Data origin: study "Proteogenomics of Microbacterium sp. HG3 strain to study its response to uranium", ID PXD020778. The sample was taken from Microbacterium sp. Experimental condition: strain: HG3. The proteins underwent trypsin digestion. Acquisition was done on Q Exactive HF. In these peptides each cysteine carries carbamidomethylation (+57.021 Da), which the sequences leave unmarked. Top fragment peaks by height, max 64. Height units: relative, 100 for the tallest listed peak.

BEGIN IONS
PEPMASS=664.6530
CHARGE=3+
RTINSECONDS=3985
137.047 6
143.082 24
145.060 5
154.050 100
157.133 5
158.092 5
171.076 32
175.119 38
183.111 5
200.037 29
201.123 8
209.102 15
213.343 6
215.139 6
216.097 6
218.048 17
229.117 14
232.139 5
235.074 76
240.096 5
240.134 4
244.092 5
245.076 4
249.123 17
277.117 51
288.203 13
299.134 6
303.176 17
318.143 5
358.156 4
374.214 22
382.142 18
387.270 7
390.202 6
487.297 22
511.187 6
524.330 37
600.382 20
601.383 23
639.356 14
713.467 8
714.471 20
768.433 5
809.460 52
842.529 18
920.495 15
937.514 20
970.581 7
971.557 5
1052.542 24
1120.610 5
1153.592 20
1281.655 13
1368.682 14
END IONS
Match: SM[+15.9949]FELSGATDQGLDHVLR (prob. 0.99)
Modified residues: oxidation on M2
Molecular formula: C84H134N24O30S
Calculated monoisotopic mass: 1990.9418 Da
Precursor mass error: -2.3 ppm
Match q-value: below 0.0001
Order not fixed by the main ion series: S1-M2, G7-A8, G12-L13
Interpreted peaks: 158.092 is y1-17 | 171.076 is b2-64 | 175.119 is y1 | 216.097 is int SGA | 235.074 is b2 | 288.203 is y2 | 318.143 is b3-64 | 382.142 is b3 | 387.270 is y3 | 390.202 is int FEL | 511.187 is b4 | 524.330 is y4 | 639.356 is y5 | 809.460 is y7 | 920.495 is y8-17 | 937.514 is y8 | 1052.542 is y9 | 1153.592 is y10 | 1281.655 is y12 | 1368.682 is y13